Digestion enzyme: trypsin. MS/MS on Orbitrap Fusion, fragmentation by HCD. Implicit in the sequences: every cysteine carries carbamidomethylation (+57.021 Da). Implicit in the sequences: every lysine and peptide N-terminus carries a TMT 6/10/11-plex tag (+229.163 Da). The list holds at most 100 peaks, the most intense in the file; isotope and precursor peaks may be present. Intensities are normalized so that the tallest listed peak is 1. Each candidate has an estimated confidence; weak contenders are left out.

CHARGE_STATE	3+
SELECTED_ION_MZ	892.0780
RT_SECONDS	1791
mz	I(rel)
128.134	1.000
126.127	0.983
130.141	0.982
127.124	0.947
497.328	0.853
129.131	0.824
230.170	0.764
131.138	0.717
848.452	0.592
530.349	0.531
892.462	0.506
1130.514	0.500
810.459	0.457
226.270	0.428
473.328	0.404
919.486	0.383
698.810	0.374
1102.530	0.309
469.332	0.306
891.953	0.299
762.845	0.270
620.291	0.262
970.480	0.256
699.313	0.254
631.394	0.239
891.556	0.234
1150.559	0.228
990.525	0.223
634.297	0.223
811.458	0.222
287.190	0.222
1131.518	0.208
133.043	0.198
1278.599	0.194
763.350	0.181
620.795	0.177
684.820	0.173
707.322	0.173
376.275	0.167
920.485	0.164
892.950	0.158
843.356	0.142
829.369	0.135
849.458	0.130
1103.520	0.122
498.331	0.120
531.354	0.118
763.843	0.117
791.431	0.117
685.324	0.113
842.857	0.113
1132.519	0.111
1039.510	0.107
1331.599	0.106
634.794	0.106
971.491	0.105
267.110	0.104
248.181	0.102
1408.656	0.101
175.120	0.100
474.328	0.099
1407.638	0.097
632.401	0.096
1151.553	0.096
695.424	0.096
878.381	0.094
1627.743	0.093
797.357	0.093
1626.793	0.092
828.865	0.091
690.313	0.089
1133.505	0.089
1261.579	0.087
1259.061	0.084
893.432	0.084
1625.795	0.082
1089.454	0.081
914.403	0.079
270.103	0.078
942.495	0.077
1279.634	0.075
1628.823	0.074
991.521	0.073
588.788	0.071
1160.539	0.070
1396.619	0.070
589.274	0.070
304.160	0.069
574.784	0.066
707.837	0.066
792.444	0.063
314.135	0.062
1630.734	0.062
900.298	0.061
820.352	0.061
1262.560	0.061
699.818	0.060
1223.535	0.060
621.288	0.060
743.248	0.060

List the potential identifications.
  GPLPTDCCHEQCAAGCTGPK	99%

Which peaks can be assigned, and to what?
376.275: y(1), 473.328: y(2), 530.349: y(3), 631.394: y(4), 791.431: y(5), 848.452: y(6), 919.486: y(7), 990.525: y(8), 1150.559: y(9), 1278.599: y(10), 1407.638: y(11), 1089.454: y(17)^2, 287.190: b(1), 497.328: b(3), 695.424: b(5), 810.459: b(6), 970.480: b(7), 1130.514: b(8), 634.297: b(9)^2, 1396.619: b(10), 698.810: b(10)^2, 762.845: b(11)^2, 842.857: b(12)^2, 878.381: b(13)^2, 1133.505: y(9)-NH3, 1261.579: y(10)-NH3, 792.444: b(6)-H2O, 469.332: a(3), 942.495: a(7), 267.110: int HE, 314.135: int PTD, 133.043: C(cam) immonium, 230.170: whole tag, 126.127: reporter, 127.124: reporter, 128.134: reporter, 129.131: reporter, 130.141: reporter, 131.138: reporter, 474.328: y(2) isotope, 498.331: b(3) isotope, 531.354: y(3) isotope, 632.401: y(4) isotope, 634.794: b(9)^2 isotope, 699.313: b(10)^2 isotope, 699.818: b(10)^2 2nd isotope, 763.350: b(11)^2 isotope, 811.458: b(6) isotope, 843.356: b(12)^2 isotope, 849.458: y(6) isotope, 920.485: y(7) isotope, 971.491: b(7) isotope, 991.521: y(8) isotope, 1131.518: b(8) isotope, 1132.519: b(8) 2nd isotope, 1151.553: y(9) isotope

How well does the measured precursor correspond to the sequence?
Error in ppm: -1.9 (calculated m/z 892.0797).

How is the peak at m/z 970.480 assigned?
m/z 970.480 is assigned as b(7), that is, the first 7 residues (GPLPTDC), charge 1+.

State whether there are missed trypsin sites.
No site was missed.

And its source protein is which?
Receptor tyrosine-protein kinase erbB-2 (ERBB2, P04626), residues 229 to 248.